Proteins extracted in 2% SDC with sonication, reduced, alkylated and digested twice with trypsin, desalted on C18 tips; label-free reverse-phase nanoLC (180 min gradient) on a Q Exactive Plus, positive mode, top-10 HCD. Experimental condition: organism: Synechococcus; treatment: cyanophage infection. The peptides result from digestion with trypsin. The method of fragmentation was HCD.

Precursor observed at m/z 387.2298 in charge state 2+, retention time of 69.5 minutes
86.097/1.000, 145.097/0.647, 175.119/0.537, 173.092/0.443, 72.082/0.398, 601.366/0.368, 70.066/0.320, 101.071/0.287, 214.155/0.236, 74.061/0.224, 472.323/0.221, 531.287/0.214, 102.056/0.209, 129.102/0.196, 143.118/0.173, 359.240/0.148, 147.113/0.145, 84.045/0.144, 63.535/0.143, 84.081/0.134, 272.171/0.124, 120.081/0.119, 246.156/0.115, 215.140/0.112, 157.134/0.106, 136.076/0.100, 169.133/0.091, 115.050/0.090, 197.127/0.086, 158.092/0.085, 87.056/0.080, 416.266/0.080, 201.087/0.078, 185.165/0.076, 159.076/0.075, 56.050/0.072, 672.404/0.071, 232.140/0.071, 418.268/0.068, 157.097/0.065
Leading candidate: TAELLAR
Confidence: almost certain
PTMs: none | Formula: C33H60N10O11 | Mass error: +1.0 ppm | Bonds covered: 6 of 6 | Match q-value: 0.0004 | Measured neutral mass: 772.445 Da
Annotated peaks:
175.119: y1
246.156: y2
359.240: y3
472.323: y4
601.366: y5
672.404: y6
173.092: b2
158.092: y1-NH3
74.061: a1
145.097: a2
201.087: internal AE
84.045: immonium E-H2O
86.097: immonium L/I
102.056: immonium E